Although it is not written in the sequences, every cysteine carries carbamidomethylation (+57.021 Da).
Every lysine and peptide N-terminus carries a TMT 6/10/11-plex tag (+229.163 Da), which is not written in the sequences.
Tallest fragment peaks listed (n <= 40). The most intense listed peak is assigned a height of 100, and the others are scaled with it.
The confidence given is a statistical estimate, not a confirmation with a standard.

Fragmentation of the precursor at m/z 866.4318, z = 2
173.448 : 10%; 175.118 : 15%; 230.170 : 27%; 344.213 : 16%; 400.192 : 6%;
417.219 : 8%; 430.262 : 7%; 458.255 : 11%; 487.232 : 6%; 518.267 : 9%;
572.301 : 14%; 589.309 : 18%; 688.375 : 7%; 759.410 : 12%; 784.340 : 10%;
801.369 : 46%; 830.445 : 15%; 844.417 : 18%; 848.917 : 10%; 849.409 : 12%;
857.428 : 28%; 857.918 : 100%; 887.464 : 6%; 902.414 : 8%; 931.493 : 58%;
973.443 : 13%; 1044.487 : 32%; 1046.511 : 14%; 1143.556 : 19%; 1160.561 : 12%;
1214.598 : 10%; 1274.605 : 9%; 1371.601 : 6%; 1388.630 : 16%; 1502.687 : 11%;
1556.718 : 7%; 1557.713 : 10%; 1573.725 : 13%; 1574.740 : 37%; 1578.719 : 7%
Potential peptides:
  NNNNDTAAVATGGGAR (99%)
Formula: C65[13C]4H115N24[15N]O27
Monoisotopic mass: 1730.8499 Da
Mass error: -0.5 ppm
Cleavages seen: 12 of 15
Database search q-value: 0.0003
Order not fixed by the main ion series: G12-A15
Interpreted peaks:
y1+ 175.118
tag ion 230.170
b1+ 344.213
y5-NH3+ 400.192
y5+ 417.219
a2+ 430.262
b2+ 458.255
y6+ 518.267
b3+ 572.301
y7+ 589.309
y8+ 688.375
y9+ 759.410
b5-NH3+ 784.340
b5+ 801.369
y10+ 830.445
prec-H2O++ 857.428
prec-NH3++ 857.918
b6+ 902.414
y11+ 931.493
b7+ 973.443
b8+ 1044.487
y12+ 1046.511
b9+ 1143.556
y13+ 1160.561
b10+ 1214.598
y14+ 1274.605

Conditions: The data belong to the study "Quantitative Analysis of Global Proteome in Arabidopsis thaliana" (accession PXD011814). Sample organism: Arabidopsis thaliana. Sample details: material: seedling. Protease: trypsin. The spectra come from Q Exactive, and fragmentation was by HCD.